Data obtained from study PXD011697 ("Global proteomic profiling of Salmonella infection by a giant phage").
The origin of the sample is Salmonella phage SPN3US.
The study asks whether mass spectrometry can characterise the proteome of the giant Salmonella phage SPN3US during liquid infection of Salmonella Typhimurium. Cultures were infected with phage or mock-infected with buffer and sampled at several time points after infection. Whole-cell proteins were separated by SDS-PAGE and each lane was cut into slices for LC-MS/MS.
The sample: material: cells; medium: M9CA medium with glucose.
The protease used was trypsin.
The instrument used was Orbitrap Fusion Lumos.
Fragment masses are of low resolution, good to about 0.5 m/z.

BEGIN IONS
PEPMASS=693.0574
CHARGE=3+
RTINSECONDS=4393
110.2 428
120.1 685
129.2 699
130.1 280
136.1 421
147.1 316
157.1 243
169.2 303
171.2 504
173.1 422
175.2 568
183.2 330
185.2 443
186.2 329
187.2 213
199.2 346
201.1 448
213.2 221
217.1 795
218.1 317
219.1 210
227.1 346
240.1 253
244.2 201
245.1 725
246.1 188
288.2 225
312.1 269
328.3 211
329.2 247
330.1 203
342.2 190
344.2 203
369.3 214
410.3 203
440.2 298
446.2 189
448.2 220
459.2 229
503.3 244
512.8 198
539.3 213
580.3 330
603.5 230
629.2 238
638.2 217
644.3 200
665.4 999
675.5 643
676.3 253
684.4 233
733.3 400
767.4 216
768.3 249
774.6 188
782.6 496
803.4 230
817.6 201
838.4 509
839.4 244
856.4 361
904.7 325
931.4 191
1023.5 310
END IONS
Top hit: IGVPFVDGGVIK[Carbamidomethyl]AEVVAHGR
Certainty: 0.75
Measured neutral mass: 2076.150 Da
Ion assignments:
- y1, 175.2
- y3, 369.3
- y3++, 185.2
- y4, 440.2
- y5, 539.3
- y7, 767.4
- y8, 838.4
- y9, 1023.5
- y13++, 675.5
- y14++, 733.3
- y15++, 782.6
- y16++, 856.4
- y17++, 904.7
- y17+++, 603.5
- b2, 171.2
- y1-H2O, 157.1
- Imm-H, 110.2
- Imm-F, 120.1
- y8 isotope, 839.4